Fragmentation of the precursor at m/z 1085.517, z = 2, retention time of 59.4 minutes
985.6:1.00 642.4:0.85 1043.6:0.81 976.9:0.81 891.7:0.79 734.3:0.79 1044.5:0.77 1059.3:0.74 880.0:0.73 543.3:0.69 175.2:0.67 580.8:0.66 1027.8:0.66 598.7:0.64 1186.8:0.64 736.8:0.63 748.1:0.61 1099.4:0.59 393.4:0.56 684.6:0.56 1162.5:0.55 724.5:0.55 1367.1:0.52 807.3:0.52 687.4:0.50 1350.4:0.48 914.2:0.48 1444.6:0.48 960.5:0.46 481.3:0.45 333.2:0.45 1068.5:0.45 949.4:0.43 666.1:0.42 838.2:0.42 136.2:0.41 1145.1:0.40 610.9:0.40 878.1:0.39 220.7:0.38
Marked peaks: b9+ (985.6) | y6+ (642.4) | y18++ (976.9) | y5+ (543.3) | y1+ (175.2) | y3+ (333.2) | immonium Y (136.2)
ID: AFGNSGC(cam)KYDELADVPLSAR, 90%
Mods: carbamidomethylation on C7
Elemental formula: C93H144N26O32S
Theoretical neutral mass: 2169.0161 Da
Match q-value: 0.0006
Measured neutral mass: 2169.019 Da

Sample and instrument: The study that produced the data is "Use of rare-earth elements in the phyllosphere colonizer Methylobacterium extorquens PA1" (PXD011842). The specimen is from Methylorubrum extorquens PA1. Conditions of this sample: strain: PA1; material: bacterial cells; setting: in planta (Arabidopsis thaliana phyllosphere). Enzyme used for proteolysis: trypsin. Instrument: Orbitrap Fusion; fragmentation: HCD. The fragment scans are low resolution (about ±0.5 m/z).